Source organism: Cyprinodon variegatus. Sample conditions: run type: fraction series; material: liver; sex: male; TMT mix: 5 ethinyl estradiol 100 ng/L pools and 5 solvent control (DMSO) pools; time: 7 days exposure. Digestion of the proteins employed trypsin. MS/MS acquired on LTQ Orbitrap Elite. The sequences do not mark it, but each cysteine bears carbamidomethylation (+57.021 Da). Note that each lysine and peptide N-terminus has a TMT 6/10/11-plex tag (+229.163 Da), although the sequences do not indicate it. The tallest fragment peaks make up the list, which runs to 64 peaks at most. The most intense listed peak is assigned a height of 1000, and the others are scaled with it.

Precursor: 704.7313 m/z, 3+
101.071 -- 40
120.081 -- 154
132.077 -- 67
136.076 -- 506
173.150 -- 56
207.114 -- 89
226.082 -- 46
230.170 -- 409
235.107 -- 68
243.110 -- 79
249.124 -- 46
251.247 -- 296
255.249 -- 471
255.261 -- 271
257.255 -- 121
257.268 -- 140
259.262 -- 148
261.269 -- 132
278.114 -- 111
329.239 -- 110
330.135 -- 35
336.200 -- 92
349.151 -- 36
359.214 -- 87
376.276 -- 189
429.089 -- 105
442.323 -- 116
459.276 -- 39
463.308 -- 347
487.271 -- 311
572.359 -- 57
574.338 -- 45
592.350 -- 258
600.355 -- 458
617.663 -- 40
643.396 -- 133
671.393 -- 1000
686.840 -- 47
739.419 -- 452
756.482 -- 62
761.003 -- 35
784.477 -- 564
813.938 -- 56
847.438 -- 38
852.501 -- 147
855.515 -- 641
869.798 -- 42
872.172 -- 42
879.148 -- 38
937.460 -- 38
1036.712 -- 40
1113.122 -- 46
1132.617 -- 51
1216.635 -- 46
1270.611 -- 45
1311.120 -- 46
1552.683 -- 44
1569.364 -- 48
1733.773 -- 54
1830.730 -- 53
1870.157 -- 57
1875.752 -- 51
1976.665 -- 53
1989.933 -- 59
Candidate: EQLAIAYNQLFESK [high]
Mods: only the fixed ones
Elemental formula: C91[13C]8H156N20[15N]2O28
Error: +2.5 ppm
Explained intensity: 66%
Protein match: peptidylprolyl isomerase (A0A3Q2E8D5)
Protein positions: 56-69
Protein's organism: Cyprinodon variegatus
Neutral mass: 2111.172 Da
Marked peaks:
101.071 -- 40 <immonium Q>
120.081 -- 154 <immonium F>
132.077 -- 67 <?>
136.076 -- 506 <immonium Y>
173.150 -- 56 <?>
207.114 -- 89 <int AY-CO>
226.082 -- 46 <?>
230.170 -- 409 <cleaved tag>
235.107 -- 68 <int AY>
243.110 -- 79 <int NQ>
249.124 -- 46 <?>
251.247 -- 296 <?>
255.249 -- 471 <?>
255.261 -- 271 <?>
257.255 -- 121 <?>
257.268 -- 140 <?>
259.262 -- 148 <?>
261.269 -- 132 <?>
278.114 -- 111 <int YN>
329.239 -- 110 <?>
330.135 -- 35 <?>
336.200 -- 92 <?>
349.151 -- 36 <int AYN>
359.214 -- 87 <b1>
376.276 -- 189 <y1>
429.089 -- 105 <?>
442.323 -- 116 <?>
459.276 -- 39 <a2>
463.308 -- 347 <y2>
487.271 -- 311 <b2>
572.359 -- 57 <a3>
574.338 -- 45 <y3-H2O>
592.350 -- 258 <y3>
600.355 -- 458 <b3>
617.663 -- 40 <?>
643.396 -- 133 <a4>
671.393 -- 1000 <b4>
686.840 -- 47 <?>
739.419 -- 452 <y4>
756.482 -- 62 <a5>
761.003 -- 35 <?>
784.477 -- 564 <b5>
813.938 -- 56 <?>
847.438 -- 38 <?>
852.501 -- 147 <y5>
855.515 -- 641 <b6>
869.798 -- 42 <?>
872.172 -- 42 <?>
879.148 -- 38 <?>
937.460 -- 38 <?>
1036.712 -- 40 <?>
1113.122 -- 46 <?>
1132.617 -- 51 <b8>
1216.635 -- 46 <?>
1270.611 -- 45 <?>
1311.120 -- 46 <?>
1552.683 -- 44 <?>
1569.364 -- 48 <?>
1733.773 -- 54 <?>
1830.730 -- 53 <?>
1870.157 -- 57 <?>
1875.752 -- 51 <?>
1976.665 -- 53 <?>
1989.933 -- 59 <?>